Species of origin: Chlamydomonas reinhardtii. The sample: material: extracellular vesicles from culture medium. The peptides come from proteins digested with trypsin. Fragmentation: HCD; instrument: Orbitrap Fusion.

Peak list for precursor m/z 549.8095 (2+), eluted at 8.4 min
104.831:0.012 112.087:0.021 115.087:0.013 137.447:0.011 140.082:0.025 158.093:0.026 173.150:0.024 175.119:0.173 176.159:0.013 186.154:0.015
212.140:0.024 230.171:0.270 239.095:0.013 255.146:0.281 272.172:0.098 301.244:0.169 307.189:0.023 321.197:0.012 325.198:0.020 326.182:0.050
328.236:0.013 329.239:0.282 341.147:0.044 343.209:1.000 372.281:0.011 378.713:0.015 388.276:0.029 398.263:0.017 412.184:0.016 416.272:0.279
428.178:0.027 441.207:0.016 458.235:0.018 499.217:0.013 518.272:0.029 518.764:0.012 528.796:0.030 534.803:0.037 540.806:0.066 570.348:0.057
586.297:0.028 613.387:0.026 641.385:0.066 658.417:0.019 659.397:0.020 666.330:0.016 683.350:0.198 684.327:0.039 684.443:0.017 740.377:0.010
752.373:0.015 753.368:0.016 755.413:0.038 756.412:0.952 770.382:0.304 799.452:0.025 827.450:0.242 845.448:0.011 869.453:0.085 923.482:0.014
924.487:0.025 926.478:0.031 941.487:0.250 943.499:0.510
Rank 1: [TMT6plex]-VSPGADAPR [very high]
PTMs: a TMT 6/10/11-plex tag on the N-terminus
Formula: C44[13C]4H80N13[15N]O15
Monoisotopic mass: 1097.6032 Da
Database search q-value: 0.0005
Precursor neutral mass: 1097.604 Da
Peak labels: 112.087 imm(R-NH3) | 158.093 y1-NH3 | 175.119 y1 | 230.171 intact tag | 255.146 y2-NH3 | 272.172 y2 | 301.244 a1 | 325.198 y3-H2O | 326.182 y3-NH3 | 329.239 b1 | 341.147 int PGAD | 343.209 y3 | 388.276 a2 | 398.263 b2-H2O | 412.184 int PGADA | 416.272 b2 | 441.207 y4-NH3 | 458.235 y4 | 540.806 p-H2O++ | 570.348 b4 | 586.297 y6 | 613.387 a5 | 641.385 b5 | 683.350 y7 | 752.373 y8-H2O | 756.412 b6 | 770.382 y8 | 799.452 a7 | 827.450 b7